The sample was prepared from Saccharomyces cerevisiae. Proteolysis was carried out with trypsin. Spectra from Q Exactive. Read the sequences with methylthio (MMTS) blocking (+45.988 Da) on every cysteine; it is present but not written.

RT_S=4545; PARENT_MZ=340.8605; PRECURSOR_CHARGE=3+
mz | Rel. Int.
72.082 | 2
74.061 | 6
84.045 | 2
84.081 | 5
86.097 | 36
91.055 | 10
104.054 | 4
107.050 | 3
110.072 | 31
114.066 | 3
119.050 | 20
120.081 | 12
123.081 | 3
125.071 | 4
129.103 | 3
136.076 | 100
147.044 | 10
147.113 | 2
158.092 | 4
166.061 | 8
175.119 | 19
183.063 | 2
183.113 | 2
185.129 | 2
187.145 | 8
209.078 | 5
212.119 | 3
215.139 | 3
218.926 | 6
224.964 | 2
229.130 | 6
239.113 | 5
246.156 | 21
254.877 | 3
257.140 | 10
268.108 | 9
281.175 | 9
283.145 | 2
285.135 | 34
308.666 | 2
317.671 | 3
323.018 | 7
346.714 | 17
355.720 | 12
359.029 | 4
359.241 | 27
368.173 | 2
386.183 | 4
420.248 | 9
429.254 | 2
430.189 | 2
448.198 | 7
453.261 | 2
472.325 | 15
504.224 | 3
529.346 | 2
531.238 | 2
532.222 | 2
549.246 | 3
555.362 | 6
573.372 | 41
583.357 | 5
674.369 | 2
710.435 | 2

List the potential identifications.
YFHTLLAR (confident, 99%)

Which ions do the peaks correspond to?
ion	m/z
y1	175.12
y2	246.16
y3	359.24
y4	472.33
y5	573.37
y6	710.44
y6 2+	355.72
y7 2+	429.25
b3	448.20
b4	549.25
y1-NH3	158.09
y2-NH3	229.13
y5-H2O	555.36
y6-H2O 2+	346.71
y7-H2O 2+	420.25
b3-H2O	430.19
b4-H2O	531.24
a2	283.15
int. LA	185.13
int. TL-CO	187.15
int. TL	215.14
int. HT	239.11
int. FH-CO	257.14
int. FH	285.14
int. FHT-H2O	368.17
int. FHT	386.18
imm(T)	74.06
imm(L/I)	86.10
imm(H)	110.07
imm(F)	120.08
imm(Y)	136.08